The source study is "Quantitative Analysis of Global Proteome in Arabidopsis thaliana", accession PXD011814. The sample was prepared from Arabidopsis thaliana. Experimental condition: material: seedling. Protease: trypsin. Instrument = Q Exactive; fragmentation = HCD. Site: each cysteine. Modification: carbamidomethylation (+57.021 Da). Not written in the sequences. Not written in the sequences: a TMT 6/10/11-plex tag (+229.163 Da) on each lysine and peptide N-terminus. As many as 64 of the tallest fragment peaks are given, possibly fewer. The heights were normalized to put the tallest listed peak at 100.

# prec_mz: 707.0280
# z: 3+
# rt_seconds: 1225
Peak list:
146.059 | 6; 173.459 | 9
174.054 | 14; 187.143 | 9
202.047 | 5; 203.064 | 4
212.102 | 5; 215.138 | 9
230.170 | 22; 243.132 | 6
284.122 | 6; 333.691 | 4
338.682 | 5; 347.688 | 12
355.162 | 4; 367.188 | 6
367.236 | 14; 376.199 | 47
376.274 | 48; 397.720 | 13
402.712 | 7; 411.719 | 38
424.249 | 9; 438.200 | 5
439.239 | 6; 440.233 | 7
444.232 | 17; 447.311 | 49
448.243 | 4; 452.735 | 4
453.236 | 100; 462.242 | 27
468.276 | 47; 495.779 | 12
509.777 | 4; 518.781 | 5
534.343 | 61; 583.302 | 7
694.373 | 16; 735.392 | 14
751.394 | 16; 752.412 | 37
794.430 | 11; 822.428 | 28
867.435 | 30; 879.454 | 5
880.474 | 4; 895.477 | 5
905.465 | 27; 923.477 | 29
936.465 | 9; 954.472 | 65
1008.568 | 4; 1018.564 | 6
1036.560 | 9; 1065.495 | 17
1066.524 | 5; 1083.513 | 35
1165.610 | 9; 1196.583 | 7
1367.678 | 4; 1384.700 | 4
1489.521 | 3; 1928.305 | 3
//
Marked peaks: internal TL-CO = 187.14, internal SD = 203.06, internal TL = 215.14, intact tag = 230.17, internal LE = 243.13, internal PEG = 284.12, b(4)-H2O^2 = 338.68, b(4)^2 = 347.69, internal PEGA = 355.16, b(5)^2 = 376.20, y(1) = 376.27, b(6)-H2O^2 = 402.71, b(6)^2 = 411.72, y(2) = 447.31, b(7)-H2O^2 = 453.24, b(7)^2 = 462.24, b(2) = 468.28, b(8)-H2O^2 = 509.78, b(8)^2 = 518.78, y(3) = 534.34, b(9)^2 = 583.30, b(4) = 694.37, y(4)-NH3 = 735.39, b(5) = 751.39, y(4) = 752.41, a(6) = 794.43, b(6) = 822.43, y(5) = 867.44, a(7) = 895.48, b(7)-H2O = 905.47, b(7) = 923.48, y(6)-H2O = 936.47, y(6) = 954.47, a(8) = 1008.57, b(8) = 1036.56, y(7)-H2O = 1065.50, y(7) = 1083.51, b(9) = 1165.61
Ranking: {"HTPEGATLESDW[Dioxidation]SAK": "90%"}
Modified residues: dioxidation on W12
Molecular formula: C86[13C]8H145N21[15N]2O32
Monoisotopic mass: 2118.0635 Da
Mass error: -0.6 ppm
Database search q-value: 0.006
Measured neutral mass: 2118.062 Da
Stretches of unproven order: H1-T2, P3-E4